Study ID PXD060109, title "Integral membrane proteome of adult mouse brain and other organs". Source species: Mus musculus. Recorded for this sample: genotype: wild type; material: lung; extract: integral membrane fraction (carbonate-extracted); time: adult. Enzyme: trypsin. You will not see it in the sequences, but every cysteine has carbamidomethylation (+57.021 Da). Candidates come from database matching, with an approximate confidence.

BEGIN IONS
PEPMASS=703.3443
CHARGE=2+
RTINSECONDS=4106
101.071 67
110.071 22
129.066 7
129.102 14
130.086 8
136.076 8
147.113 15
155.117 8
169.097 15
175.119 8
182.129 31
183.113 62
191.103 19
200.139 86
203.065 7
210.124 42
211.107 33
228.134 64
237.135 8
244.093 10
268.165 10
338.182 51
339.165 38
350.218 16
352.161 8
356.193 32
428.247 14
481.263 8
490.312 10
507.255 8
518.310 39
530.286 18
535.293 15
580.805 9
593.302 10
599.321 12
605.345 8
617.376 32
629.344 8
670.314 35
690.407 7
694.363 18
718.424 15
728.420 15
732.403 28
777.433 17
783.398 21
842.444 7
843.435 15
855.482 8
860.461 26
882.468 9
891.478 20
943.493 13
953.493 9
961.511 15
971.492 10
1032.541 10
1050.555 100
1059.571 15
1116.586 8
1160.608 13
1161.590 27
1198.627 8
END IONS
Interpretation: DSSGPANSTTDLLK, highly likely, 90%
Molecular formula: C57H96N16O25 | Precursor error: +0.6 ppm | Backbone bonds with an ion: 7 of 13 | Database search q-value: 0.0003 | Source protein: Tensin-1 (Tns1, E9Q0S6) | Location: 1734-1747 | Species: Mus musculus
Peak annotations: 129.102 y1-H2O, 130.086 y1-NH3, 147.113 y1, 203.065 b2, 530.286 y10++, 593.302 y12-H2O++, 690.407 y6, 777.433 y7, 891.478 y8, 1059.571 y10, 1116.586 y11
Probable co-eluting peptide: QVQPAVLHVDQTA, charge 2, m/z 703.38; its peaks: 191.103 y2, 228.134 b2, 356.193 b3, 670.314 y6, 783.398 y7, 882.468 y8, 1050.555 y10